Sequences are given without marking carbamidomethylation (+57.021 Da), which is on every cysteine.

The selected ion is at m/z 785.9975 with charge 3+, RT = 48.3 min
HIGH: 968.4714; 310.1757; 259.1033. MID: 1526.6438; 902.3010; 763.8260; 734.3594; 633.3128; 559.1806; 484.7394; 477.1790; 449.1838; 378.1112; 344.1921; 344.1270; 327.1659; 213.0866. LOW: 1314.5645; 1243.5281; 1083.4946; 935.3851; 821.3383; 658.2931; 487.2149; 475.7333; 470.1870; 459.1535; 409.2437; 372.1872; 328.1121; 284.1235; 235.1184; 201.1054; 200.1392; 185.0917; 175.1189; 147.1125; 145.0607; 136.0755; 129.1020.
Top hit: SGNIDPMDPDACDPHTGQCLR (prob. 0.99)
Modified residues: only the fixed ones; Chemical formula: C93H146N30O36S3; Calculated monoisotopic mass: 2354.9678 Da; Precursor mass error: +1.2 ppm; Bond coverage: 13 of 20; Protein's organism: Homo sapiens; Order not fixed by the main ion series: S1-G2, P6-M7, P9-D10, P14-H15, G17-L20
Fragment matches: y8 968.47 | b3 259.10 | internal DPM 344.13 | y13^2 763.83 | internal PDACD 559.18 | y6 734.36 | y5 633.31 | a4 344.19 | y8^2 484.74 | y13 1526.64 | internal DP 213.09 | y1 175.12 | internal DP-CO 185.09 | b5-NH3 470.19 | b2 145.06 | internal DPMD 459.15 | y9 1083.49 | internal PDA 284.12 | b4 372.19 | y11 1314.56 | y10 1243.53 | internal PH 235.12 | y14^2 821.34 | b5 487.21 | y8-H2O^2 475.73 | y16^2 935.39 | internal DPD 328.11

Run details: Source organism: Homo sapiens. Recorded for this sample: clinical group: histologically normal; time: adult; material: gallbladder; extract: basic reversed-phase peptide fractionation; method: basic reversed-phase fractionation, LTQ Orbitrap Elite; fraction: 17. Fragmentation used: HCD.